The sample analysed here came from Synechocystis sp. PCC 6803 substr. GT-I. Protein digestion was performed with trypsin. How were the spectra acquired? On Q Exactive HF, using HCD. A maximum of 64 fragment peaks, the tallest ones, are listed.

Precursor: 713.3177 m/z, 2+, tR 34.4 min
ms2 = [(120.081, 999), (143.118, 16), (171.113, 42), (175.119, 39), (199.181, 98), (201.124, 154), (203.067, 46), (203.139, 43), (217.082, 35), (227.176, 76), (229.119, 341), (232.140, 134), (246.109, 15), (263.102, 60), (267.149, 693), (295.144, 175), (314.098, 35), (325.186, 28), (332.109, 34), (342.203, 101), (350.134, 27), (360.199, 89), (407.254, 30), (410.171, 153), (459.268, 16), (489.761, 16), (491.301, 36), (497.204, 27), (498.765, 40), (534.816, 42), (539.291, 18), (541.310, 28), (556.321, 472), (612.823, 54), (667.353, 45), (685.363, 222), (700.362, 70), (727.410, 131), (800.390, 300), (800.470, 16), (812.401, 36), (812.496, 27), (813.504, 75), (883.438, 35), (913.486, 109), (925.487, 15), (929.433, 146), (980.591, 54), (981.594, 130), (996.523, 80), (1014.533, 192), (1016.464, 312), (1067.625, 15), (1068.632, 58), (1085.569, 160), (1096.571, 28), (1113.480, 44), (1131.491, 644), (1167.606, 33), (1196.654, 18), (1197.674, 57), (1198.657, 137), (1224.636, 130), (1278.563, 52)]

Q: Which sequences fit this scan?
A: FFDSEDEPVQGR, 0.99

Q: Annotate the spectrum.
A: 120.081 [imm(F)], 175.119 [y1+], 203.067 [int DS], 217.082 [int SE], 232.140 [y2+], 263.102 [int FD], 267.149 [a2+], 295.144 [b2+], 314.098 [int DSE-H2O], 325.186 [int PVQ], 332.109 [int DSE], 350.134 [int FDS], 360.199 [y3+], 410.171 [b3+], 459.268 [y4+], 497.204 [b4+], 539.291 [y5-NH3+], 556.321 [y5+], 667.353 [y6-H2O+], 685.363 [y6+], 800.390 [y7+], 929.433 [y8+], 1016.464 [y9+], 1113.480 [y10-H2O+], 1131.491 [y10+], 1278.563 [y11+]
Probably mixed in: VELATGRPGTNAGLA/2 at m/z 713.89, with 203.139 [y2+], 229.119 [b2+], 342.203 [b3+], 700.362 [y8+], 727.410 [b7+], 913.486 [y10+], 1014.533 [y11+], 1085.569 [y12+], 1096.571 [b11+], 1167.606 [b12+], 1198.657 [y13+], 1224.636 [b13+]